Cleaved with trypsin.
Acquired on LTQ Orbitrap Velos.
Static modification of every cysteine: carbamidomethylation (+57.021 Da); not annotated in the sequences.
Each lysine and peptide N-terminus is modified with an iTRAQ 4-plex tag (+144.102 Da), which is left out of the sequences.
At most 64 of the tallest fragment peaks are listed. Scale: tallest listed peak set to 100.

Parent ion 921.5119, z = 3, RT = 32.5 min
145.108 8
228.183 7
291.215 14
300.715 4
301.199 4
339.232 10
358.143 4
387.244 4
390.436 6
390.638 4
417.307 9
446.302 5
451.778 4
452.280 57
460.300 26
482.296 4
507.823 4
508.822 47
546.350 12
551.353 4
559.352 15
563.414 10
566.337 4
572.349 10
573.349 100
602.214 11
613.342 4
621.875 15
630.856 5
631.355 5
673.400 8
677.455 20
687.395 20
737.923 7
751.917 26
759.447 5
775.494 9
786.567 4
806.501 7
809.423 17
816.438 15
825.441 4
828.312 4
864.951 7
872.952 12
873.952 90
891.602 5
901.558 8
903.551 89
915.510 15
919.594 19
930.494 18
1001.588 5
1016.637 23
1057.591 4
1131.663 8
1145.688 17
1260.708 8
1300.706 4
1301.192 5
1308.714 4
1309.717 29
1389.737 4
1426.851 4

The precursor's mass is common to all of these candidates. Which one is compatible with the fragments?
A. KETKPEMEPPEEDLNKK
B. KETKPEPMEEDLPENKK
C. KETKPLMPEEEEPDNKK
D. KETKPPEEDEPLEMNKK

B fits best. Per candidate, the matched b and y ions number 18 for A, 26 for B, 11 for C and 12 for D.

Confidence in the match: 99%
Marked peaks:
| m/z | ion |
|---|---|
| 145.108 | intact tag |
| 291.215 | y1 |
| 339.232 | y3++ |
| 358.143 | int(EPM) |
| 387.244 | int(NK) |
| 417.307 | b1 |
| 452.280 | y5++ |
| 460.300 | b4++ |
| 508.822 | b5++ |
| 546.350 | b2 |
| 563.414 | y2 |
| 566.337 | y7++ |
| 573.349 | b6++ |
| 602.214 | int(PMEED) |
| 613.342 | int(PENK) |
| 621.875 | b7++ |
| 630.856 | y8++ |
| 631.355 | y8++ isotope |
| 677.455 | y3 |
| 687.395 | b8++ |
| 751.917 | b9++ |
| 806.501 | y4 |
| 809.423 | y11++ |
| 816.438 | b10++ |
| 864.951 | b11-H2O++ |
| 873.952 | b11++ |
| 891.602 | a4 |
| 903.551 | y5 |
| 915.510 | precursor-H2O+++ |
| 919.594 | b4 |
| 930.494 | b12++ |
| 1131.663 | y7 |
| 1145.688 | b6 |
| 1260.708 | y8 |
| 1389.737 | y9 |